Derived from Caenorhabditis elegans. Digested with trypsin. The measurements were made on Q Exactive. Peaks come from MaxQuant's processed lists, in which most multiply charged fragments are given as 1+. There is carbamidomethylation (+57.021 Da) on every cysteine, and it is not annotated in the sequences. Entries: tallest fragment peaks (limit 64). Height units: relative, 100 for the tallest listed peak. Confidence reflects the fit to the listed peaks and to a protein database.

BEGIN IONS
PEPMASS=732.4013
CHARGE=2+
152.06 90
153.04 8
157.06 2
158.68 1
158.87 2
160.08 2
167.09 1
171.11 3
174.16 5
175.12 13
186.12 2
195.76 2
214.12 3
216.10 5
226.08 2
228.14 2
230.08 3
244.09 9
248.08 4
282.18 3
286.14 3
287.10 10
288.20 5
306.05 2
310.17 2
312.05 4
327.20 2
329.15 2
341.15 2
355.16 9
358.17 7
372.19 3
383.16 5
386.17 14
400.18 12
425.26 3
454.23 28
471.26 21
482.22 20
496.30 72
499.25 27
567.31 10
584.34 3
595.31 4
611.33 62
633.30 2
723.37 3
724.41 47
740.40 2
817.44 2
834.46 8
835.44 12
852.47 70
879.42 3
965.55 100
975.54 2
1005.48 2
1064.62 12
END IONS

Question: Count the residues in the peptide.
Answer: Length: 13 residues.

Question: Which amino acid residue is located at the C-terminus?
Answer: The residue is arginine (R).

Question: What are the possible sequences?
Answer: LGDNVIQIN[Deamidated]AHLR
Estimated confidence: 99%
Lower-ranked matches: none

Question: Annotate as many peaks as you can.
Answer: b2 at 171.11, y1 at 175.12, int. NV-CO at 186.12, int. NV at 214.12, int. DN at 230.08, b3 at 286.14, int. GDN at 287.10, y2 at 288.20, int. NVI at 327.20, int. DNV at 329.15, a4 at 372.19, b4-NH3 at 383.16, int. GDNV at 386.17, b4 at 400.18, y3 at 425.26, a5 at 471.26, b5-NH3 at 482.22, y4 at 496.30, b5 at 499.25, b6-NH3 at 595.31, y5 at 611.33, b7-NH3 at 723.37, y6 at 724.41, b7 at 740.40, y7-NH3 at 835.44, y7 at 852.47, y8 at 965.55, y9 at 1064.62

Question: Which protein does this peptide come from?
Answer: Histone 24 (his-24, P10771), residues 73 to 85.

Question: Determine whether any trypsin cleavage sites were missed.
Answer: The peptide contains none.

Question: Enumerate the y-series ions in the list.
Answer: y1, y2, y3, y4, y5, y6, y7, y8 and y9.